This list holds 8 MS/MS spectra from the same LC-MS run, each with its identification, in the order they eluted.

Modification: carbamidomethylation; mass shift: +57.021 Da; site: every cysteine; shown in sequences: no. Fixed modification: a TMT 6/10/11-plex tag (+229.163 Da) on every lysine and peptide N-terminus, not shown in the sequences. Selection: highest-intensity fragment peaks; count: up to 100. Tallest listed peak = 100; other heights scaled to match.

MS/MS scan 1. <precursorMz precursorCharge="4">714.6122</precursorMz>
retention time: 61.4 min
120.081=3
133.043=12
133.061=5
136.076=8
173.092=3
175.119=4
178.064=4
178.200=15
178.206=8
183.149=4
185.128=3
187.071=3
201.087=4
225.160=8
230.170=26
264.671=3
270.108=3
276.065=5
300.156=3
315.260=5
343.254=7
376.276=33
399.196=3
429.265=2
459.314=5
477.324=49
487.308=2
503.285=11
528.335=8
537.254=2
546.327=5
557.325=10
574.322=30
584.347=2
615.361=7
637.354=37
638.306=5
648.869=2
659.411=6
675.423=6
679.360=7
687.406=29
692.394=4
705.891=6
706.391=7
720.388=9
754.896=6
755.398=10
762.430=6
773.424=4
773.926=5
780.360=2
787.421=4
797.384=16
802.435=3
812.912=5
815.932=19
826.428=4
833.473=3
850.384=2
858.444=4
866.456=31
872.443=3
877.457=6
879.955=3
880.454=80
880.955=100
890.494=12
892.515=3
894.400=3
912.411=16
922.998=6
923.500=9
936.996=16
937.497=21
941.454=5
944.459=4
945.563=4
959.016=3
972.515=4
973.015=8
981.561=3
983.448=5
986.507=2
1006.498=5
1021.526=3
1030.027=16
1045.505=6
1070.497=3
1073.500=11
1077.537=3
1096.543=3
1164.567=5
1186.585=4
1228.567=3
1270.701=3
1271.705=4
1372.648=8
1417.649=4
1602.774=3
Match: LCAIPNLRENYGELADCCTK - 0.99
Formula: C115[13C]8H201N31[15N]2O38S3
Calculated mass: 2854.4182 Da
Precursor mass error: +0.5 ppm
Bond coverage: 16 of 19
Protein match: Albumin (Alb, P07724)
Residues the ladder does not order: P5-R8
Annotated peaks: y1 (376.276) | y2 (477.324) | y3 (637.354) | y4 (797.384) | y4^2 (399.196) | y5 (912.411) | y6 (983.448) | y7 (1096.543) | y11^2 (780.360) | b1 (343.254) | b2 (503.285) | b3 (574.322) | b4 (687.406) | b8^2 (584.347) | b9^2 (648.869) | b10^2 (705.891) | b11^2 (787.421) | b12^2 (815.932) | b13^2 (880.454) | b14^2 (936.996) | b15^2 (972.515) | b16^2 (1030.027) | y2-H2O (459.314) | y5-H2O (894.400) | a1 (315.260) | a3 (546.327) | a4 (659.411) | internal AI (185.128) | internal GE (187.071) | internal DC (276.065) | internal GEL (300.156) | imm C(cam) (133.043) | imm Y (136.076) | cleaved tag (230.170) | b10^2 iso1 (706.391) | b13^2 iso1 (880.955) | b14^2 iso1 (937.497) | b15^2 iso1 (973.015)

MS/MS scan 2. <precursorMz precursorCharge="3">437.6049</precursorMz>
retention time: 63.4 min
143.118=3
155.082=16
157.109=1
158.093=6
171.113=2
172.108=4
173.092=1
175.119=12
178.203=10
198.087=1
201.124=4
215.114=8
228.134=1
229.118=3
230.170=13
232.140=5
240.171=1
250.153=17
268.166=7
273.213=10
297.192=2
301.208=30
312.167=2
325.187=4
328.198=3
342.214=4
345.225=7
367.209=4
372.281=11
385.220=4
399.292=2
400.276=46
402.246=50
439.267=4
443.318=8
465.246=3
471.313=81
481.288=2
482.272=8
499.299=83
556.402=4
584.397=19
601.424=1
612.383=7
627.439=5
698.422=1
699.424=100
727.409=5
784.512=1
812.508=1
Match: AVAIDLPGLGR - 0.99
Formula: C56[13C]4H104N15[15N]O16
Calculated mass: 1309.7921 Da
Precursor mass error: +0.6 ppm
Bond coverage: 10 of 10
Protein match: Putative protein-lysine deacylase ABHD14B (Abhd14b, Q8VCR7)
Residues the ladder does not order: none
Annotated peaks: y1 (175.119) | y2 (232.140) | y3 (345.225) | y4 (402.246) | y5 (499.299) | y5^2 (250.153) | y6 (612.383) | y7 (727.409) | b1 (301.208) | b2 (400.276) | b3 (471.313) | b4 (584.397) | b5 (699.424) | b6 (812.508) | y1-H2O (157.109) | y1-NH3 (158.093) | y2-NH3 (215.114) | y3-NH3 (328.198) | y4-NH3 (385.220) | y5-NH3 (482.272) | a1 (273.213) | a2 (372.281) | a3 (443.318) | a4 (556.402) | a6 (784.512) | internal VA-CO (143.118) | internal PG (155.082) | internal VA (171.113) | internal ID-CO (201.124) | internal GLG (228.134) | internal ID (229.118) | internal LPG (268.166) | internal PGLG (325.187) | cleaved tag (230.170)

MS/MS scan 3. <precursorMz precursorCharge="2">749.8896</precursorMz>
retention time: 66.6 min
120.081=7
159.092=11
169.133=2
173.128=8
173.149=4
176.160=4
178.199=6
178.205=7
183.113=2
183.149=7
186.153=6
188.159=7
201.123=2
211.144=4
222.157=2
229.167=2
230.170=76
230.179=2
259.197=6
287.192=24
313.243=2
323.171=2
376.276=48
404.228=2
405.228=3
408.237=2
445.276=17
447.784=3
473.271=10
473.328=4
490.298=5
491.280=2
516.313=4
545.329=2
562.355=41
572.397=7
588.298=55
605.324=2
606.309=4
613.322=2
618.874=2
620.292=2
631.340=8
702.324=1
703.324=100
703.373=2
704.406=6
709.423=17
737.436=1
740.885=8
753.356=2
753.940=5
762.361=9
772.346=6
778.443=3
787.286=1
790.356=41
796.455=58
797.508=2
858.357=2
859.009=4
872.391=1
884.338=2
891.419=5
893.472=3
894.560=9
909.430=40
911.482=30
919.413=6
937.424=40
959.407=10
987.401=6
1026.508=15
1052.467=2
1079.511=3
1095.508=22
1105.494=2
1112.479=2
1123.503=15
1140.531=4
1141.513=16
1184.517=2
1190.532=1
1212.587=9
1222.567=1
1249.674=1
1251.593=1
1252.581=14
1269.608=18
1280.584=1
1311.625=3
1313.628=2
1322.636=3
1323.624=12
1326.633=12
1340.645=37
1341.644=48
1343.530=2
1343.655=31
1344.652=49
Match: GWDDSFWK - 0.99
Formula: C66[13C]8H101N13[15N]2O18
Calculated mass: 1497.7658 Da
Precursor mass error: -0.8 ppm
Bond coverage: 7 of 7
Protein match: FGGY carbohydrate kinase domain-containing protein (Fggy, A2AJL3)
Residues the ladder does not order: none
Annotated peaks: y1 (376.276) | y2 (562.355) | y3 (709.423) | y4 (796.455) | y5 (911.482) | y6 (1026.508) | y7 (1212.587) | b1 (287.192) | b2 (473.271) | b3 (588.298) | b4 (703.324) | b5 (790.356) | b6 (937.424) | b7 (1123.503) | y2-NH3 (545.329) | y4-H2O (778.443) | y5-H2O (893.472) | b5-H2O (772.346) | b6-H2O (919.413) | b7-H2O (1105.494) | a1 (259.197) | a2 (445.276) | a5 (762.361) | a6 (909.430) | a7 (1095.508) | prec-H2O^2 (740.885) | imm F (120.081) | imm W (159.092) | cleaved tag (230.170)

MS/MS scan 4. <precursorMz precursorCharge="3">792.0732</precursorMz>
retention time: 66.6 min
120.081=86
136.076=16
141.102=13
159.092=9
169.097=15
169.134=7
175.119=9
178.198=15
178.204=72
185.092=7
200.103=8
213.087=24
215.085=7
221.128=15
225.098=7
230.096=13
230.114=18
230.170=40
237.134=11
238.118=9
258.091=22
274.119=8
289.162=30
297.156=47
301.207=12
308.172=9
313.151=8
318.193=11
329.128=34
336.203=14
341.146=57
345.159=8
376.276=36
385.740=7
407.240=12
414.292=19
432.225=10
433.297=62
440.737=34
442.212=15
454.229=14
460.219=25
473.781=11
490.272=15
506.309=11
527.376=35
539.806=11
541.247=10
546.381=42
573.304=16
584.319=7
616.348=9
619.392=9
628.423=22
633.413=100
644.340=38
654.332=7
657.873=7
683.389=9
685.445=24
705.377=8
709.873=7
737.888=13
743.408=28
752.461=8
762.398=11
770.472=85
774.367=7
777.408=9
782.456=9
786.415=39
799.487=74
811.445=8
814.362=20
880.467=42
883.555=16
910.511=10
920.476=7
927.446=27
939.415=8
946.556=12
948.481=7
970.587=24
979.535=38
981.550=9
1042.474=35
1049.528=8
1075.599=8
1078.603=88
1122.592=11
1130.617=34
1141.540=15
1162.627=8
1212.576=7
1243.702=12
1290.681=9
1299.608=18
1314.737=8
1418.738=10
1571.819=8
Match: ALLTGNFESAVDLCLHDNR - 0.99
Formula: C99[13C]4H165N28[15N]O33S
Calculated mass: 2373.1950 Da
Precursor mass error: +1.2 ppm
Bond coverage: 17 of 18
Protein match: Protein transport protein Sec31A (Sec31a, Q3UPL0)
Residues the ladder does not order: H16-D17
Annotated peaks: y1 (175.119) | y2 (289.162) | y4 (541.247) | y5 (654.332) | y6 (814.362) | y7 (927.446) | y8 (1042.474) | y9 (1141.540) | y10 (1212.576) | y11 (1299.608) | b1 (301.207) | b2 (414.292) | b3 (527.376) | b4 (628.423) | b5 (685.445) | b6 (799.487) | b7 (946.556) | b8 (1075.599) | b9 (1162.627) | b6-NH3 (782.456) | b11-H2O (1314.737) | imm F (120.081) | cleaved tag (230.170)

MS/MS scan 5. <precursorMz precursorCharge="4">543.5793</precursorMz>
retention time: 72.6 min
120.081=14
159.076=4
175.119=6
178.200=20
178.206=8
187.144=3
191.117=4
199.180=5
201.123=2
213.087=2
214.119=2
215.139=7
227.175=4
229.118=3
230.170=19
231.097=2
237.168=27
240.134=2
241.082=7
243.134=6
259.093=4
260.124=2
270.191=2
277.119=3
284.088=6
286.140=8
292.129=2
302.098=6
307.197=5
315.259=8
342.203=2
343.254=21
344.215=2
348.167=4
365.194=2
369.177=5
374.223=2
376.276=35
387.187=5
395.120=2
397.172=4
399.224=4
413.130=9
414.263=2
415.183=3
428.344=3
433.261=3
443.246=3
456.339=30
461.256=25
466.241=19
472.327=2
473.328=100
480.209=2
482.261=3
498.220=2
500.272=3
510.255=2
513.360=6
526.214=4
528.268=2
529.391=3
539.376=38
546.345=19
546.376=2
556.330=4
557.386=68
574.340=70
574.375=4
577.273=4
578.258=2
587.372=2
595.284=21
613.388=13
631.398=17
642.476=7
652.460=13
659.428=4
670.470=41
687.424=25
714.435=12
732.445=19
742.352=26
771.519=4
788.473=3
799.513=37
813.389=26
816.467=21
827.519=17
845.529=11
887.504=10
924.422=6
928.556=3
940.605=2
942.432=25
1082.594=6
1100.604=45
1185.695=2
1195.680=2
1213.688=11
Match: IITLEEGDLILTGTPK - 0.99
Formula: C93[13C]8H173N19[15N]2O30
Calculated mass: 2170.2866 Da
Precursor mass error: +0.7 ppm
Bond coverage: 14 of 15
Protein match: Oxaloacetate tautomerase FAHD1, mitochondrial (Fahd1, Q8R0F8)
Residues the ladder does not order: G7-D8
Annotated peaks: y1 (376.276) | y2 (473.328) | y2^2 (237.168) | y3 (574.375) | y4 (631.398) | y5 (732.445) | y6 (845.529) | b1 (343.254) | b2 (456.339) | b3 (557.386) | b4 (670.470) | b5 (799.513) | b6 (928.556) | b8 (1100.604) | b9 (1213.688) | y4-H2O (613.388) | y4-H2O^2 (307.197) | y5-H2O (714.435) | y6-H2O (827.519) | y6-H2O^2 (414.263) | y7-H2O (940.605) | b3-H2O (539.376) | b4-H2O (652.460) | b8-H2O (1082.594) | b9-H2O (1195.680) | a1 (315.259) | a2 (428.344) | a3 (529.391) | a4 (642.476) | a5 (771.519) | a9 (1185.695) | internal TG (159.076) | internal IT-CO (187.144) | internal LI-CO (199.180) | internal DL-CO (201.123) | internal IT (215.139) | internal LI (227.175) | internal DL (229.118) | internal EE-CO (231.097) | internal EE-H2O (241.082) | internal LE (243.134) | internal EE (259.093) | internal TGT (260.124) | internal EGD-H2O (284.088) | internal GDL (286.140) | internal EGD (302.098) | internal DLI (342.203) | internal GDLI (399.224) | internal EGDL (415.183) | cleaved tag (230.170)
Further peaks fit a co-eluting peptide: GSSLIEAFETWR, charge 3, m/z 542.29; its peaks: y1 (175.119) | b2 (374.223) | b3 (461.256) | b4 (574.340) | b5 (687.424) | b6 (816.467) | b7 (887.504)

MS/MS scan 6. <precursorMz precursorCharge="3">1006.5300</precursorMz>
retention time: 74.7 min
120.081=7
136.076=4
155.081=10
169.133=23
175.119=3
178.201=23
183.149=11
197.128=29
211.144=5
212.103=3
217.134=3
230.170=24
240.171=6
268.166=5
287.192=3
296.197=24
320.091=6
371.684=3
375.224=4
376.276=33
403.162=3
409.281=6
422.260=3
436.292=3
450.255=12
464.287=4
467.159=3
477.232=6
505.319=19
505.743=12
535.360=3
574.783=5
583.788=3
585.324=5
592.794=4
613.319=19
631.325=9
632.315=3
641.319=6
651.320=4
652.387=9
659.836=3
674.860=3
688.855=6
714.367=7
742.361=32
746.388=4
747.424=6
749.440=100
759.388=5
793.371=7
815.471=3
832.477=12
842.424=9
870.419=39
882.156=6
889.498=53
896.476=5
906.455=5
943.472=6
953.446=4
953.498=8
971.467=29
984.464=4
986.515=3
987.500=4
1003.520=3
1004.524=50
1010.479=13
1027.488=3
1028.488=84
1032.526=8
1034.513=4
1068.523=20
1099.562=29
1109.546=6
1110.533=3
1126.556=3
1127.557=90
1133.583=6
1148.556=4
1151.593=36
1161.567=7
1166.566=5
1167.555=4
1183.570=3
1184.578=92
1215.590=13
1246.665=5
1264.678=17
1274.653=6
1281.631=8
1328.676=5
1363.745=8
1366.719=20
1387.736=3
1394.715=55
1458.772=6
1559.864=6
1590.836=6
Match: GYYEQTGVGPLPVVLFNGM(ox)PFEK as its M+1 isotope - 0.90
Formula: C136[13C]8H216N28[15N]2O38S
Calculated mass: 3015.5822 Da
Bond coverage: 18 of 22
Residues the ladder does not order: P12-V13, V14-N17
Annotated peaks: y1 (376.276) | y2 (505.319) | y3 (652.387) | y4 (749.440) | y4^2 (375.224) | y5 (896.476) | y6 (953.498) | b1 (287.192) | b2 (450.255) | b3 (613.319) | b4 (742.361) | b5 (870.419) | b6 (971.467) | b7 (1028.488) | b8 (1127.557) | b9 (1184.578) | b10 (1281.631) | b11 (1394.715) | b13 (1590.836) | y5-CH4SO (832.477) | y6-CH4SO (889.498) | b7-H2O (1010.479) | b8-H2O (1109.546) | b8-NH3 (1110.533) | b9-H2O (1166.566) | b9-NH3 (1167.555) | a2 (422.260) | a3 (585.324) | a4 (714.367) | a5 (842.424) | a6 (943.472) | a8 (1099.562) | a11 (1366.719) | internal GP (155.081) | internal PV-CO (169.133) | internal PL-CO (183.149) | internal PV (197.128) | internal PL (211.144) | internal GPL (268.166) | internal PVV (296.197) | internal LPVV (409.281) | imm F (120.081) | imm Y (136.076) | cleaved tag (230.170)

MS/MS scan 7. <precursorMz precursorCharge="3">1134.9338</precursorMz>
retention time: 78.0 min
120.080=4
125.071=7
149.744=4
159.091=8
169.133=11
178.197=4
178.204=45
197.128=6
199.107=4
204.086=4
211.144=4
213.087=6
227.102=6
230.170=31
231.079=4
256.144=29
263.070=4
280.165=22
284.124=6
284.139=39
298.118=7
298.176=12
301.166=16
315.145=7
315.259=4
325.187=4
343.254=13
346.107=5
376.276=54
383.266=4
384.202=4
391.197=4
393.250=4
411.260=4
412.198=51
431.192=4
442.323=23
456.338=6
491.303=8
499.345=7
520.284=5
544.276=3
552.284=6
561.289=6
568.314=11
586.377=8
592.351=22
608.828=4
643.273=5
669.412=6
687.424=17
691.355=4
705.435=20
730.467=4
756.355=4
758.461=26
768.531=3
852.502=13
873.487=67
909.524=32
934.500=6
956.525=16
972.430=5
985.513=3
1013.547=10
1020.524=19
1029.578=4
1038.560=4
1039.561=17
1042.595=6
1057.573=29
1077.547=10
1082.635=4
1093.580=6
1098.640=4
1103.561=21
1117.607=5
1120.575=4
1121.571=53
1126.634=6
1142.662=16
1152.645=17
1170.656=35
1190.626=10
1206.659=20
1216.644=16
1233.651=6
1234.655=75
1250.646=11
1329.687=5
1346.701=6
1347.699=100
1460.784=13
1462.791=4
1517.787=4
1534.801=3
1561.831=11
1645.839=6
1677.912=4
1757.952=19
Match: LVGSTADM(ox)TLPWQPVTLPDPEGFLTDK - 0.99
Formula: C149[13C]8H246N32[15N]2O47S
Calculated mass: 3401.7834 Da
Precursor mass error: -1.1 ppm
Bond coverage: 24 of 26
Protein match: Interferon regulatory factor 3 (Irf3, P70671)
Residues the ladder does not order: P11-W12, P14-V15
Annotated peaks: y1 (376.276) | y2 (491.303) | y3 (592.351) | y4 (705.435) | y5 (852.502) | y6 (909.524) | y7 (1038.560) | y8^2 (568.314) | y9 (1250.646) | y10 (1347.699) | y11 (1460.784) | y12 (1561.831) | y14 (1757.952) | b1 (343.254) | b2 (442.323) | b3 (499.345) | b4 (586.377) | b5 (687.424) | b6 (758.461) | b7 (873.487) | b8 (1020.524) | b9 (1121.571) | b10 (1234.655) | b12 (1517.787) | b13 (1645.839) | y8-H2O (1117.607) | y10-H2O (1329.687) | y15-H2O^2 (934.500) | b5-H2O (669.412) | b8-CH4SO (956.525) | b9-CH4SO (1057.573) | b9-H2O (1103.561) | b10-CH4SO (1170.656) | b10-H2O (1216.644) | a1 (315.259) | a6 (730.467) | a9 (1093.580) | a10 (1206.659) | internal PV-CO (169.133) | internal PV (197.128) | internal PE-CO (199.107) | internal LP (211.144) | internal PD (213.087) | internal PE (227.102) | internal PW-CO (256.144) | internal DM(ox) (263.070) | internal PVT-H2O (280.165) | internal PEG (284.124) | internal PW (284.139) | internal PVT (298.176) | internal WQ (315.145) | internal QPV (325.187) | internal PVTL (411.260) | internal PWQ (412.198) | internal PEGF (431.192) | internal PEGFL (544.276) | internal PDPEGF (643.273) | imm F (120.080) | imm W (159.091) | cleaved tag (230.170)

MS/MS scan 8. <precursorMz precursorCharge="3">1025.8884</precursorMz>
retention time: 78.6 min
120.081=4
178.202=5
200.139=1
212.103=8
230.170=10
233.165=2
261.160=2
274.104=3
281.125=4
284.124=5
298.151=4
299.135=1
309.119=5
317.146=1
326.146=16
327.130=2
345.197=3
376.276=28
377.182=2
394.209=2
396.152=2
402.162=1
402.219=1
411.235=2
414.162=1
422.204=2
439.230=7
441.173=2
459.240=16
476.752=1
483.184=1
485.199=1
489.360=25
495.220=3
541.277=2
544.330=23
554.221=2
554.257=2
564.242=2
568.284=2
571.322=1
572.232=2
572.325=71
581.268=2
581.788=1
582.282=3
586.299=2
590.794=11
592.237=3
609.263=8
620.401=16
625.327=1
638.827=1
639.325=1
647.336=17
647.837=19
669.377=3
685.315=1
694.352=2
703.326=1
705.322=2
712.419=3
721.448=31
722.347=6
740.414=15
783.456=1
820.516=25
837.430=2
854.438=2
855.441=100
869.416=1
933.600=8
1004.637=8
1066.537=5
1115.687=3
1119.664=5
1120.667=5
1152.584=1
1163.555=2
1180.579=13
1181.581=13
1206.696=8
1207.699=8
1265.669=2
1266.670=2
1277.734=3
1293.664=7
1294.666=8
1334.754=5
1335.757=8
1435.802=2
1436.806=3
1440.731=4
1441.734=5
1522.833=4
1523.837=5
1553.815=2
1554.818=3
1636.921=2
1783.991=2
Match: DGGIPADPNNIFLSTGASDAIVTMLK - 0.99
Formula: C130[13C]8H225N31[15N]2O43S
Calculated mass: 3074.6364 Da
Precursor mass error: +2.3 ppm
Bond coverage: 24 of 25
Protein match: Alanine aminotransferase 1 (Gpt, Q8QZR5)
Residues the ladder does not order: P8-N9
Annotated peaks: y1 (376.276) | y2 (489.360) | y3 (620.401) | y4 (721.448) | y5 (820.516) | y6 (933.600) | y7 (1004.637) | y8 (1119.664) | y9 (1206.696) | y10 (1277.734) | y11 (1334.754) | y12 (1435.802) | y13 (1522.833) | b1 (345.197) | b2 (402.219) | b3 (459.240) | b4 (572.325) | b5 (669.377) | b6 (740.414) | b7 (855.441) | b9 (1066.537) | b10 (1180.579) | b11 (1293.664) | b12 (1440.731) | b13 (1553.815) | b7-H2O (837.430) | b10-NH3 (1163.555) | a4 (544.330) | a6 (712.419) | a10 (1152.584) | a11 (1265.669) | internal PN (212.103) | internal IF-CO (233.165) | internal IF (261.160) | internal ASD (274.104) | internal PAD (284.124) | internal STGA (317.146) | internal PNN (326.146) | internal DPN (327.130) | internal PNNI (439.230) | internal DPNN (441.173) | internal PADPN (495.220) | internal PNNIF (586.299) | internal PADPNN (609.263) | imm F (120.081) | cleaved tag (230.170) | y8 iso1 (1120.667) | b10 iso1 (1181.581) | y9 iso1 (1207.699) | a11 iso1 (1266.670) | b11 iso1 (1294.666) | y11 iso1 (1335.757) | y12 iso1 (1436.806) | b12 iso1 (1441.734) | y13 iso1 (1523.837) | b13 iso1 (1554.818)

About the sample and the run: Sample organism: Mus musculus. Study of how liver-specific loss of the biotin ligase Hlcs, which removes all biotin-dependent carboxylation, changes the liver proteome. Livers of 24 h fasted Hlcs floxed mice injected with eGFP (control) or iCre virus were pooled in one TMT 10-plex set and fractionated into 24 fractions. The sample: run type: fraction series; material: liver; genotype: Hlcs floxed; time: 24 h fasted; tmt mix: eGFP-injected control and iCre-injected Hlcs liver knockout; fraction: 8. The digestion used trypsin. Instrument: Orbitrap Fusion Lumos; fragmentation: HCD.